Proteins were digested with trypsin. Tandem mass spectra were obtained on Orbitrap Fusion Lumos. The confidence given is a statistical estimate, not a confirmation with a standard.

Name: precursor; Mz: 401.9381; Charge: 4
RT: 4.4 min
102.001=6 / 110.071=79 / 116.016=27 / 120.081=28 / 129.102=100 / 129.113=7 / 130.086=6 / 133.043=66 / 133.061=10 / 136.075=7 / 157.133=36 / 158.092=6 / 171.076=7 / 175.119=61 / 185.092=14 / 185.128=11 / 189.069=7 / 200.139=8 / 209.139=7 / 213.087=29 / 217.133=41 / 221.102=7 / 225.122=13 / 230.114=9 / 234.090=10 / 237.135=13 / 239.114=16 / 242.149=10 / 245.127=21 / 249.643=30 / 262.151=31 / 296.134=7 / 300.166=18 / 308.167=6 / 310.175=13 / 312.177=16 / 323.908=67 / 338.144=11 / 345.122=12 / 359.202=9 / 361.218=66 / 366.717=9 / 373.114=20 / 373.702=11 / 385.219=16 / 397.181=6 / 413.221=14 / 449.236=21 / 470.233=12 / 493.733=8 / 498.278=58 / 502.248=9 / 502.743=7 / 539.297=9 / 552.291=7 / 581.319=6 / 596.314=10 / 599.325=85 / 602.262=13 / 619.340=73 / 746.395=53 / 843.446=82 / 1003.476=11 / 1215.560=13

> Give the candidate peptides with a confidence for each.
C[+57.0215]TKPDC[+57.0215]PFTHVSR
Reliability: 0.99
Competing matches: -

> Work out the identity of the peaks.
- immonium H, 110.07
- immonium F, 120.08
- immonium R, 129.11
- a1, 133.04
- y1-17, 158.09
- y1, 175.12
- int. PD-28, 185.09
- int. HV-28, 209.14
- int. PD, 213.09
- int. TH-18, 221.10
- a2, 234.09
- int. HV, 237.14
- int. TH, 239.11
- y2-17, 245.13
- y4(2+), 249.64
- y2, 262.15
- y5(2+), 300.17
- y3, 361.22
- y6(2+), 373.70
- y7-18(2+), 413.22
- y8-17(2+), 493.73
- y4, 498.28
- y5-18, 581.32
- y5, 599.33
- b5, 602.26
- y6, 746.40
- y7, 843.45
- y8, 1003.48
- y10, 1215.56